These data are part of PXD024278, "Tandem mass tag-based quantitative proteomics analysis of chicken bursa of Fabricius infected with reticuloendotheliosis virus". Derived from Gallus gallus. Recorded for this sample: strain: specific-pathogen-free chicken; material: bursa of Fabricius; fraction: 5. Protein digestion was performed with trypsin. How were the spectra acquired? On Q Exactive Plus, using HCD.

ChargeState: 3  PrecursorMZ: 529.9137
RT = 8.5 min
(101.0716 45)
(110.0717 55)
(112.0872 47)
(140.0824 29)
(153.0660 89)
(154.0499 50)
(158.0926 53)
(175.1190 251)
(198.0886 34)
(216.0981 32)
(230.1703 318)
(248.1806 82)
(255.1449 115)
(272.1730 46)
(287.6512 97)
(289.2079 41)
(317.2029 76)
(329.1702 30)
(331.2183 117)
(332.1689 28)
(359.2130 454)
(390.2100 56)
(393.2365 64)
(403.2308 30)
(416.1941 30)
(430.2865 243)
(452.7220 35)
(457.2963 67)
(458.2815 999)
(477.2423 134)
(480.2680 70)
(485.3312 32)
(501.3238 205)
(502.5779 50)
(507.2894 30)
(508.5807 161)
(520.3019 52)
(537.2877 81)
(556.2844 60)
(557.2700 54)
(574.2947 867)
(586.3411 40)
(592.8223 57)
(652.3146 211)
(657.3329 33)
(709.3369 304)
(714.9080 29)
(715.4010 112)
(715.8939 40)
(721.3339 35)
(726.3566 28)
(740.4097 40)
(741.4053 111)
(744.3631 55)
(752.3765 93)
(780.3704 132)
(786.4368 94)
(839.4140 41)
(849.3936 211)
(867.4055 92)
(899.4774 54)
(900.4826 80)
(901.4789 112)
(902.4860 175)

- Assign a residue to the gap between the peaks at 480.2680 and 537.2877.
  A residue mass of 57.0215, that of glycine (G), matches the observed gap of 57.0197.

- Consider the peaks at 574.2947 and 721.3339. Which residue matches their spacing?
  The spacing comes out at 147.0392. That corresponds to methionine (M) with oxidation, residue mass 147.0354.

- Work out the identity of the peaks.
  Imm-Q at 101.07, Imm-R-NH3 at 112.09, y1-NH3 at 158.09, y1 at 175.12, int(GAS-H2O) at 198.09, int(GAS) at 216.10, cleaved tag at 230.17, y5++ at 287.65, y3 at 390.21, b1 at 393.24, y4 at 477.24, b2 at 480.27, prec-CH4SO+++ at 508.58, b3 at 537.29, y5-H2O at 556.28, y5-NH3 at 557.27, y5 at 574.29, b4 at 652.31, y6-CH4SO at 657.33, b5 at 709.34, y6 at 721.33, y7-CH4SO at 744.36, a6 at 752.38, b6 at 780.37, a7 at 839.41, b7-H2O at 849.39, b7 at 867.41

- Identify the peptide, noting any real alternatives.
  (+229.16)-YSGN(+0.98)GASM(+15.99)PSSQR
Conf.: confident

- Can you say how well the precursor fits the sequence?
  The error is -0.3 ppm relative to the theoretical m/z of 529.9139.